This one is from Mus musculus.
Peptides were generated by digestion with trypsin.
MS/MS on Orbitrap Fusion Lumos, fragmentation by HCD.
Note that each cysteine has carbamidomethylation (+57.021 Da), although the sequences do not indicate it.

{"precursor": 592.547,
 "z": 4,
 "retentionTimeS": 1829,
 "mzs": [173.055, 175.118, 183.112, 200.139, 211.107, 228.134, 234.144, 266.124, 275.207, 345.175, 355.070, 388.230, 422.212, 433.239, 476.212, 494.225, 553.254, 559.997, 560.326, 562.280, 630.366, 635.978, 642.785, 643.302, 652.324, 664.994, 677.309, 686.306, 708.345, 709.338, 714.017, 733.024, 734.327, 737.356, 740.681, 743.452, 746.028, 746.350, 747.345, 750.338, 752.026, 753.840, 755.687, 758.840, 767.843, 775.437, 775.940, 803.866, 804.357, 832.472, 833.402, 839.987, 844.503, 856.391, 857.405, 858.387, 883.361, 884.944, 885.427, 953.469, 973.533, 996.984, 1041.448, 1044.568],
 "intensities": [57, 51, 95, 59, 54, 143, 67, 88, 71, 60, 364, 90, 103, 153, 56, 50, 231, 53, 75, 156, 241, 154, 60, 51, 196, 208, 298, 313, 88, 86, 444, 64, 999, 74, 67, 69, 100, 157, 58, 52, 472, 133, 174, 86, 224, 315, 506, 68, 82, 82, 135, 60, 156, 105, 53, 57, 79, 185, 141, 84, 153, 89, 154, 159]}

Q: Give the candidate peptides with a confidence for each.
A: LNFSHGTHEYHAETIK[GG]NVR
Posterior probability: 99%

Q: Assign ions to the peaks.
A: y(1) = 175.118, y(3) = 388.230, y(4) = 630.366, y(5) = 743.452, y(6) = 844.503, y(7) = 973.533, y(8) = 1044.568, y(14) 2+ = 884.944, y(15) 2+ = 953.469, y(15) 3+ = 635.978, y(16) 2+ = 996.984, y(16) 3+ = 664.994, y(17) 3+ = 714.017, y(18) 3+ = 752.026, b(2) = 228.134, b(2)-NH3 = 211.107, b(14)-H2O 2+ = 803.866, b(14)-NH3 2+ = 804.357, a(2) = 200.139
Probably mixed in: HQGVM[Oxidation]VGMGQKDSYVGDEAQSK (4+, m/z 592.52): y(2) = 234.144, b(2) = 266.124, b(4) = 422.212, y(4) = 433.239, y(5) = 562.280, y(6) = 677.309, y(7) = 734.327, y(8) = 833.402